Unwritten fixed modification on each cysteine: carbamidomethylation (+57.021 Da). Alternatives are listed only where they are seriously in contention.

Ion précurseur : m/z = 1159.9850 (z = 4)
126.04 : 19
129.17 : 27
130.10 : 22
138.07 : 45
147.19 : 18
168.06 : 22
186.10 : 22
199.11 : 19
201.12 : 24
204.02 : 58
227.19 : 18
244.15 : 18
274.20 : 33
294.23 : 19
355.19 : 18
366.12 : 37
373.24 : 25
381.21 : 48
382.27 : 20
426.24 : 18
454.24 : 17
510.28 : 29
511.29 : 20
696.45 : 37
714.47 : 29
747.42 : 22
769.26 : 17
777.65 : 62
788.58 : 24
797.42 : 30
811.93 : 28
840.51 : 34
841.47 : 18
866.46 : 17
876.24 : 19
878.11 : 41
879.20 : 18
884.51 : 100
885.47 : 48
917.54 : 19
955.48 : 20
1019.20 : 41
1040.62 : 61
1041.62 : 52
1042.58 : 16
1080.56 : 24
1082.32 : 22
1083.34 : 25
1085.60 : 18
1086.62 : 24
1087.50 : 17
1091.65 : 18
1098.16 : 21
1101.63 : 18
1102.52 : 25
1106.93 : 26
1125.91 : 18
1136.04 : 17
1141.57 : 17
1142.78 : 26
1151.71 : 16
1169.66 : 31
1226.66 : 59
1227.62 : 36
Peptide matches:
* DKETGTDGILAGSQEHDPGQGSSS[+79.9663]PEQAGS[+79.9663]PTEGEGVSTWESFK, probability 0.50
* DKETGTDGILAGSQEHDPGQGSS[+79.9663]SPEQAGS[+79.9663]PTEGEGVSTWESFK, probability 0.15
* DKETGTDGILAGSQEHDPGQGS[+79.9663]SSPEQAGS[+79.9663]PTEGEGVSTWESFK, probability 0.10
* DKETGTDGILAGSQEHDPGQGSS[+79.9663]S[+79.9663]PEQAGSPTEGEGVSTWESFK, probability 0.05
Same sequence; the site is what is uncertain.
Measured neutral mass: 4635.911 Da
Peaks accounted for for the leading candidate:
- 129.17: y1-H2O
- 147.19: y1
- 227.19: b2-NH3
- 244.15: b2
- 294.23: y2
- 355.19: b3-H2O
- 373.24: b3
- 381.21: y3
- 510.28: y4
- 696.45: y5
- 747.42: b7
- 777.65: y14++
- 797.42: y6
- 840.51: y16-H3PO4++
- 866.46: y7-H2O
- 878.11: b17++
- 884.51: y7
- 885.47: y7 iso1
- 917.54: b9
- 1019.20: b20++
- 1040.62: y9
- 1101.63: b11
- 1169.66: y10
- 1226.66: y11
- 1227.62: y11 iso1

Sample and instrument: The sample under study is from Homo sapiens. Recorded for this sample: material: fresh frozen brain tissue; clinical group: normal brain. Which instrument? Orbitrap Fusion Lumos. Fragment tolerance: 0.5 m/z.